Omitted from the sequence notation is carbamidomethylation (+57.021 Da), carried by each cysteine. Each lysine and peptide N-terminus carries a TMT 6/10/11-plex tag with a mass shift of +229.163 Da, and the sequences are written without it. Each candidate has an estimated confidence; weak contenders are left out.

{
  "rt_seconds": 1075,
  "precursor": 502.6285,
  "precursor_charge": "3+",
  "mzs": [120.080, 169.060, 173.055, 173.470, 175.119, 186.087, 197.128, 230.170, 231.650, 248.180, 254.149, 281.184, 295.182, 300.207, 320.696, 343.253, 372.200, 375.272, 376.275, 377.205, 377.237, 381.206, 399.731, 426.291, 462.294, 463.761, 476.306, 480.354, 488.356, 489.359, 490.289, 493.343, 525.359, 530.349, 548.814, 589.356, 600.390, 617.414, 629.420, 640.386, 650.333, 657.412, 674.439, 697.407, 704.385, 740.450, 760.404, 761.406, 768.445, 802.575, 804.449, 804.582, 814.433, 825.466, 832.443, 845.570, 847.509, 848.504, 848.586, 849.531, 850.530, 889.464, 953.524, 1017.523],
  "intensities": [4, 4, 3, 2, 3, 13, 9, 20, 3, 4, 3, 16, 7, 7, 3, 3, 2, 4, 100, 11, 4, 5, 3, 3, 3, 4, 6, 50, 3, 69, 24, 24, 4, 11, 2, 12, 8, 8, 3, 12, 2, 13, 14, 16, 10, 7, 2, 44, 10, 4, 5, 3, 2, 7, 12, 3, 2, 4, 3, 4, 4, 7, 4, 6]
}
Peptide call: M(ox)LVDGAGQIK
Match probability: 99%
Modified residues: oxidation on M1
Calculated mass: 1504.8689 Da
Mass error: -3.5 ppm
Explained intensity: 66%
Bonds covered: 9 of 9
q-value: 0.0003
Protein: T-complex protein 1 subunit zeta (CTHT_0019120, G0S2Z9)
Protein positions: 46-55
Order not shown by the fragments: none
Fragment assignments:
376.275,y1+
489.359,y2+
617.414,y3+
674.439,y4+
377.205,b1+
490.289,b2+
589.356,b3+
704.385,b4+
761.406,b5+
832.443,b6+
889.464,b7+
1017.523,b8+
600.390,y3-NH3+
657.412,y4-NH3+
426.291,b2-CH4SO+
525.359,b3-CH4SO+
640.386,b4-CH4SO+
697.407,b5-CH4SO+
768.445,b6-CH4SO+
814.433,b6-H2O+
825.466,b7-CH4SO+
953.524,b8-CH4SO+
462.294,a2+
804.449,a6+
173.055,internal DG
186.087,internal GQ
230.170,whole tag

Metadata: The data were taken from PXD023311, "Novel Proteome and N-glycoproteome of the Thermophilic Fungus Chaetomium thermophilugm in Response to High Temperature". In terms of species, the sample is from Thermochaetoides thermophila. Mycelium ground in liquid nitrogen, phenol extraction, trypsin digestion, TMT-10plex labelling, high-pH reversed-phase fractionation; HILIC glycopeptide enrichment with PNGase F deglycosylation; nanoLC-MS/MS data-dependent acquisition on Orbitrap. Experimental condition: strain: CGMCC 3.17990; material: mycelium; medium: CCM medium; time: 3 days growth; temperature: 30, 50 and 55 °C mixed in one TMT set; fraction: 6. The proteins underwent trypsin digestion. The mass spectrometer used was Q Exactive Plus, with HCD as the fragmentation method.